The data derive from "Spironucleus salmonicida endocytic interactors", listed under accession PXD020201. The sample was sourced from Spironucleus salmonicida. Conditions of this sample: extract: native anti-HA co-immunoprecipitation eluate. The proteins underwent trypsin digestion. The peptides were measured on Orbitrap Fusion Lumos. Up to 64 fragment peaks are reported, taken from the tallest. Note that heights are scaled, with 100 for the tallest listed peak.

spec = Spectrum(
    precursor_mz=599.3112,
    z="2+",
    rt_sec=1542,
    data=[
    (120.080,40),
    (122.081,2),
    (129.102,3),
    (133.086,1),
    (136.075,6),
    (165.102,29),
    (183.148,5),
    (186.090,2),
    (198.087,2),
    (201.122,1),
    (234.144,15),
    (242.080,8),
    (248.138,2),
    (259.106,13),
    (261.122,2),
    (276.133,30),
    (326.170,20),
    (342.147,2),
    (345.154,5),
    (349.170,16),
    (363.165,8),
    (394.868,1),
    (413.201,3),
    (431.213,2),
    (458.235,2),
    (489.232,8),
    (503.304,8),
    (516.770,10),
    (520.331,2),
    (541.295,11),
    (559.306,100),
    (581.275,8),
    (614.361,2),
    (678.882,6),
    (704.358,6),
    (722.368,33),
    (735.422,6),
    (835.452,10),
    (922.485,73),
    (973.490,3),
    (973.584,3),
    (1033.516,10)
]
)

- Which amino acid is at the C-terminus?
  Lysine, symbol K.

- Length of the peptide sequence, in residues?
  The peptide is 10 residues long.

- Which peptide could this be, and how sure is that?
  1. FQSLYPIDSK, probability 99%

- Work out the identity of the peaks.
  y2 234.144
y3 349.170
y5 559.306
y6 722.368
y7 835.452
y8 922.485
b2 276.133
b3 363.165
y1-H2O 129.102
y5-H2O 541.295
y6-H2O 704.358
y9-H2O++ 516.770
b2-NH3 259.106
b3-H2O 345.154
b4-H2O 458.235
a2 248.138
int SL 201.122
int YP 261.122
int PID 326.170
int PIDS 413.201
int YPID 489.232
immonium F 120.080
immonium Y 136.075